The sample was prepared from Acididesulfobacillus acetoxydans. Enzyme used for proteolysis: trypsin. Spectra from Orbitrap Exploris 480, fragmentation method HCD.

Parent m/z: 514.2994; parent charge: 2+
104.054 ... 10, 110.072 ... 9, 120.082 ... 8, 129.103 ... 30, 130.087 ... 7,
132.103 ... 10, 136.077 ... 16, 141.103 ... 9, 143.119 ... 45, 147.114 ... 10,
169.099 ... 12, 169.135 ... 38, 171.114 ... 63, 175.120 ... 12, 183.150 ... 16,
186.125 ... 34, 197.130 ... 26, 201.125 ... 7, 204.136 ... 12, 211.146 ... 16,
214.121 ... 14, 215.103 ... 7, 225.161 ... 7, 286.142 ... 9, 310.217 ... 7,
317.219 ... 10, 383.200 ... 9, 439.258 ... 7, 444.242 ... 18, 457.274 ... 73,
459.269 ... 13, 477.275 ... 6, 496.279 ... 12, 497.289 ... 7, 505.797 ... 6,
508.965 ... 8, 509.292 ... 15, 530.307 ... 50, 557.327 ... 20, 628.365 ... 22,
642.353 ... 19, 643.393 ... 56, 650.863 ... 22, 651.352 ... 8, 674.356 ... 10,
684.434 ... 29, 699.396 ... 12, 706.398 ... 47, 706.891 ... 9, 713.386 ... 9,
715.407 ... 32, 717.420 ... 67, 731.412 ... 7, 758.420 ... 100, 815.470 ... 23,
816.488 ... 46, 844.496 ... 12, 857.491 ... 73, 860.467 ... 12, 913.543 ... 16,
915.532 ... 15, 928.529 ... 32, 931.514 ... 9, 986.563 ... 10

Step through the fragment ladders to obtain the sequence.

A precursor at m/z 514.2994 with charge 2+ means a neutral mass of 1026.584 Da.

Series: y; read from: C-terminus; start: water plus a proton (19.018):
y1 175.120: +156.102 = R
y? 459.269: +284.149 = a gap that may be Q + R (this step gives no order)
y? 530.307: +71.038 = A
y? 643.393: +113.086 = L/I
y? 758.420: +115.027 = D
y? 857.491: +99.071 = V
y? 928.529: +71.038 = A
Whole peptide (MH+) minus the last y ion: 99.06 = V

These singly charged ions give only part of the sequence: VAVDLA[gap 284.149]R. L = Leu or Ile.

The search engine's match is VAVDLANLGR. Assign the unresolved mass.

284.149 = NLG (calculated 284.148)
The peptide's calculated mass is 1026.582 Da.

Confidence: 0.99
Fragment matches: 175.120 is y1+, 459.269 is y4+, 530.307 is y5+, 643.393 is y6+, 758.420 is y7+, 857.491 is y8+, 928.529 is y9+, 171.114 is b2+, 143.119 is a2+, 286.142 is int. AVD
Further peaks fit a co-eluting peptide: LPVGELTLGK/2 at m/z 513.82, with 147.114 is y1+, 204.136 is y2+, 211.146 is b2+, 310.217 is b3+, 317.219 is y3+, 496.279 is b5+, 717.420 is y7+, 816.488 is y8+, 913.543 is y9+